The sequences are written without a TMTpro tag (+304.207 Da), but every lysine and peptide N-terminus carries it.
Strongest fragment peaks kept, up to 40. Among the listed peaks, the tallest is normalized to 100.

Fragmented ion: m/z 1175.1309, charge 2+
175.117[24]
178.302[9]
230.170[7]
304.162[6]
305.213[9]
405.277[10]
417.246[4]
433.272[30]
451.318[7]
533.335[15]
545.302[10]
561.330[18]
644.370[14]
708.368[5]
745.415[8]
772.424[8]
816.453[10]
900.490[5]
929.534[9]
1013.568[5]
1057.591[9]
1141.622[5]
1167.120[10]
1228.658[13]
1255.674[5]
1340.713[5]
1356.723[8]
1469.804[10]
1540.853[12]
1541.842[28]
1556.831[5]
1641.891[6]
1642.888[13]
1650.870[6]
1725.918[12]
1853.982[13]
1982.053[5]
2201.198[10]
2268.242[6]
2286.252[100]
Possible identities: {"QQM(ox)TALQSQLQQVQLER": "near certain, 99%"}
Modified residues: oxidation on M3; Elemental formula: C92[13C]7H170N28[15N]2O33S; Monoisotopic mass: 2348.2443 Da; Explained intensity: 51%; Protein match: Golgin subfamily A member 3 (Golga3, P55937); Neutral mass: 2348.247 Da
Peak labels: 175.117 y1+, 304.162 y2+, 305.213 whole tag, 405.277 a1+, 417.246 y3+, 433.272 b1+, 533.335 a2+, 545.302 y4+, 561.330 b2+, 644.370 y5+, 708.368 b3+, 745.415 b4-CH4SO+, 772.424 y6+, 816.453 b5-CH4SO+, 900.490 y7+, 929.534 b6-CH4SO+, 1013.568 y8+, 1057.591 b7-CH4SO+, 1141.622 y9+, 1228.658 y10+, 1356.723 y11+, 1469.804 y12+, 1540.853 y13+, 1641.891 y14+

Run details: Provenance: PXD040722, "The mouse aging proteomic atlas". The sample derives from Mus musculus. Sample details: strain: C57BL/6J; genotype: wild type; mixed in run: ages 6, 15, 24 and 30 months. Cleaved with trypsin. The instrument used was Orbitrap Fusion Lumos.